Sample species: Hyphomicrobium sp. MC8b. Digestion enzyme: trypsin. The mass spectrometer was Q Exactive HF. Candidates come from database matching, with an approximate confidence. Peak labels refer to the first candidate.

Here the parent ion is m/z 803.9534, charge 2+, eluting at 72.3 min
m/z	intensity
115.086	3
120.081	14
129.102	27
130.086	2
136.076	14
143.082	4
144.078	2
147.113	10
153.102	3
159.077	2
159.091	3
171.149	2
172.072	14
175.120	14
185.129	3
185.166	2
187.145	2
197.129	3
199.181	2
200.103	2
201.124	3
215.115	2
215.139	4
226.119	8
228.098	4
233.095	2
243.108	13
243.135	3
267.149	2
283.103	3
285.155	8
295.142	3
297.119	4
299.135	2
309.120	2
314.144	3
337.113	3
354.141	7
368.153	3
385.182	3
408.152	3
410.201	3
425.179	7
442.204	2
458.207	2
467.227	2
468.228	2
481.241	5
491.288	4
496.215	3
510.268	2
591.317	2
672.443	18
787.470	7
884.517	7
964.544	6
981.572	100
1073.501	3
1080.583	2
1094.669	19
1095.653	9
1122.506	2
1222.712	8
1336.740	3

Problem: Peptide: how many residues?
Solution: Its length is 16 residues.

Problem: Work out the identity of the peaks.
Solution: 175.120 y1 | 672.443 y6 | 787.470 y7 | 884.517 y8 | 981.572 y9 | 491.288 y9++ | 1094.669 y10 | 1222.712 y12 | 1336.740 y13 | 143.082 b2 | 385.182 b4 | 442.204 b5 | 964.544 y9-NH3 | 368.153 b4-NH3 | 425.179 b5-NH3 | 496.215 b6-NH3 | 115.086 a2 | 144.078 NG-CO internal | 172.072 NG internal | 185.129 AL internal | 200.103 AQ internal | 201.124 LS internal | 215.115 QN-CO internal | 243.108 QN internal | 314.144 AQN internal

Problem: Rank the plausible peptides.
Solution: AAQNGALPPDLSLIAR (0.99)

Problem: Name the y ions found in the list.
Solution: y1, y6, y7, y8, y9, y10, y12 and y13.

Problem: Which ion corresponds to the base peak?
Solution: Assignment for m/z 981.572: y9, i.e. the last 9 residues (PPDLSLIAR), charge 1+.